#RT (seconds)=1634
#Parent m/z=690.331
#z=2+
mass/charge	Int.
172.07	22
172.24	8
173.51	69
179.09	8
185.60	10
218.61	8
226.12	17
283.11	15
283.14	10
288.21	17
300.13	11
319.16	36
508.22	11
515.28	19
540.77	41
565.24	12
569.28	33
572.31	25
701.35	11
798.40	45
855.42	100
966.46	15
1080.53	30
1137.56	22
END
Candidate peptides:
  GNAGPQGPEGPVGDK (prob. 0.99)
Elemental formula: C57H90N18O22 | Cleavages seen: 9 of 14 | Order not fixed by the main ion series: G1-N2, P5-Q6, P11-V12, G13-K15
Marked peaks: 172.07: b2+, 226.12: internal-PQ, 283.11: b4-NH3+, 283.14: internal-GPQ, 300.13: b4+, 319.16: y3+, 515.28: y5+, 540.77: y11++, 565.24: b7-NH3+, 569.28: y12++, 572.31: y6+, 701.35: y7+, 798.40: y8+, 855.42: y9+, 966.46: y10-NH3+, 1080.53: y11+, 1137.56: y12+

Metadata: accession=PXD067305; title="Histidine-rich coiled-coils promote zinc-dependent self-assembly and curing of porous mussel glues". Sample: Mytilus edulis. Protease used: trypsin. Note that the instrument was Orbitrap Fusion.